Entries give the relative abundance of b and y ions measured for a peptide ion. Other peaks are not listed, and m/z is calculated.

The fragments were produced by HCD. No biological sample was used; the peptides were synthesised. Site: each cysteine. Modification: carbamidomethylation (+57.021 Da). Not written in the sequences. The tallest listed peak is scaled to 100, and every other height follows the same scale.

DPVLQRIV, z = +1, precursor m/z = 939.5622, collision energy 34
213.09 1 [b2]
312.16 7 [b3]
387.27 2 [y3]
425.24 3 [b4]
515.33 1 [y4]
553.30 1 [b5]
628.41 1 [y5]
709.40 3 [b6]
824.54 100 [y7]

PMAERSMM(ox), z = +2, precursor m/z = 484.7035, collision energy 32
166.05 23 [y1]
229.10 21 [b2]
297.09 3 [y2]
300.14 6 [b3]
336.66 1 [b6++]
402.18 2 [b7++]
540.23 7 [y4]
585.28 2 [b5]
669.27 13 [y5]
672.31 4 [b6]
740.31 100 [y6]
803.35 6 [b7]
871.35 85 [y7]

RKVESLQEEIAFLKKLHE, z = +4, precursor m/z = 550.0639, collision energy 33
148.06 32 [y1]
192.64 2 [b3++]
257.16 13 [b4++]
285.12 87 [y2]
285.20 11 [b2]
300.68 19 [b5++]
327.70 13 [y5++]
357.22 45 [b6++]
384.24 21 [y6++]
398.20 28 [y3]
421.25 34 [b7++]
457.78 38 [y7++]
485.77 26 [b8++]
493.30 62 [y8++]
495.61 4 [y12+++]
513.31 74 [b4]
526.30 49 [y4]
549.84 72 [y9++]
600.35 49 [b5]
606.83 21 [b10++]
614.36 53 [y10++]
642.35 21 [b11++]
654.39 62 [y5]
678.88 100 [y11++]
684.07 6 [b17+++]
713.43 43 [b6]
715.89 4 [b12++]
742.91 47 [y12++]
767.48 43 [y6]
799.45 6 [y13++]
841.49 9 [b7]
842.97 4 [y14++]
914.55 30 [y7]
970.53 2 [b8]
985.58 28 [y8]
1098.67 6 [y9]
1099.57 6 [b9]
1227.71 4 [y10]

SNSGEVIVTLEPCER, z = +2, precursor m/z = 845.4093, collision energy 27
175.12 5 [y1]
202.08 9 [b2]
289.11 6 [b3]
346.14 3 [b4]
475.18 18 [b5]
561.24 71 [y4]
574.25 23 [b6]
687.33 16 [b7]
690.29 46 [y5]
786.40 11 [b8]
803.37 33 [y6]
887.45 5 [b9]
904.42 93 [y7]
1000.53 5 [b10]
1003.49 100 [y8]
1116.57 82 [y9]
1215.64 34 [y10]
1344.68 5 [y11]
1401.70 8 [y12]
1488.74 3 [y13]

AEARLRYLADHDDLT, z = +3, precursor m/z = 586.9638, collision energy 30
120.07 20 [y1]
233.15 10 [y2]
580.31 45 [b10++]
648.84 15 [b11++]
706.36 15 [b12++]
763.87 100 [b13++]
820.41 15 [b14++]

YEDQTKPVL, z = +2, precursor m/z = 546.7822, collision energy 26
132.10 19 [y1]
231.17 4 [y2]
293.11 79 [b2]
328.22 34 [y3]
400.73 2 [y7++]
408.14 17 [b3]
431.70 5 [b7++]
456.32 16 [y4]
465.25 2 [y8++]
481.23 12 [b8++]
536.20 9 [b4]
557.37 22 [y5]
637.25 11 [b5]
685.42 13 [y6]
765.34 8 [b6]
800.45 100 [y7]
862.39 3 [b7]
929.49 22 [y8]
961.46 16 [b8]

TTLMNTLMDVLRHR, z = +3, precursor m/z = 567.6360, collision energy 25
175.12 1 [y1]
203.10 21 [b2]
316.19 4 [b3]
340.72 2 [y5++]
447.23 1 [b4]
463.75 2 [y7++]
520.30 4 [y8++]
570.82 8 [y9++]
627.84 38 [y10++]
693.36 63 [y11++]
749.90 100 [y12++]
800.43 8 [y13++]

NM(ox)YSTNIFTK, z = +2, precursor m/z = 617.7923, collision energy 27
147.11 12 [y1]
248.16 20 [y2]
262.09 88 [b2]
395.23 33 [y3]
425.15 13 [b3]
508.31 8 [y4]
512.18 3 [b4]
560.77 11 [y9++]
622.36 11 [y5]
723.40 24 [y6]
727.27 2 [b6]
810.44 69 [y7]
840.36 3 [b7]
973.50 100 [y8]
1120.53 4 [y9]

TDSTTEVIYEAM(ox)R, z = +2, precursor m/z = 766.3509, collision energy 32
175.12 24 [y1]
217.08 64 [b2]
304.11 18 [b3]
322.15 7 [y2]
393.19 25 [y3]
405.16 4 [b4]
522.23 31 [y4]
635.25 13 [b6]
685.30 85 [y5]
798.38 100 [y6]
897.45 61 [y7]
1026.49 40 [y8]
1127.54 33 [y9]
1228.59 9 [y10]
1315.62 7 [y11]

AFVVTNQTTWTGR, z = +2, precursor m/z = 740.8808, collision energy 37
175.12 8 [y1]
219.11 100 [b2]
232.14 9 [y2]
318.18 36 [b3]
333.19 12 [y3]
417.25 2 [b4]
519.27 11 [y4]
620.32 16 [y5]
721.36 23 [y6]
849.42 14 [y7]
963.46 31 [y8]
1064.51 65 [y9]
1163.58 39 [y10]
1262.65 11 [y11]

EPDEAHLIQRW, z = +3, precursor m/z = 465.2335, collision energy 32
205.10 4 [y1]
361.20 12 [y2]
426.75 57 [y6++]
462.26 27 [y7++]
489.26 60 [y3]
526.79 14 [y8++]
584.30 56 [y9++]
602.34 98 [y4]
632.83 6 [y10++]
715.42 100 [y5]
852.48 19 [y6]
923.52 8 [y7]

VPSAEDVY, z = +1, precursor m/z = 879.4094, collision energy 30
197.13 20 [b2]
281.15 2 [y2]
284.16 15 [b3]
355.20 18 [b4]
484.24 22 [b5]
599.27 100 [b6]
698.34 26 [b7]
780.34 23 [y7]

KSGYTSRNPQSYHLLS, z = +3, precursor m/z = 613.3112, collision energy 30
106.05 1 [y1]
110.07 39 [immonium H]
216.13 4 [b2]
219.13 17 [y2]
332.22 2 [y3]
390.70 1 [b7++]
447.73 2 [b8++]
469.28 4 [y4]
560.28 2 [b10++]
603.80 8 [b11++]
651.33 1 [y11++]
685.33 43 [b12++]
701.86 3 [y12++]
753.86 100 [b13++]
783.39 2 [y13++]
810.40 27 [b14++]
811.90 11 [y14++]
855.42 23 [y15++]
944.48 1 [y8]

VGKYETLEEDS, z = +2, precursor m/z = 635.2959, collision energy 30
106.05 57 [y1]
221.08 100 [y2]
285.19 22 [b3]
350.12 13 [y3]
448.26 28 [b4]
460.74 24 [b8++]
479.16 16 [y4]
577.30 60 [b5]
582.77 21 [b10++]
678.35 47 [b6]
791.43 72 [b7]
920.47 63 [b8]
1049.52 43 [b9]
1170.52 26 [y10]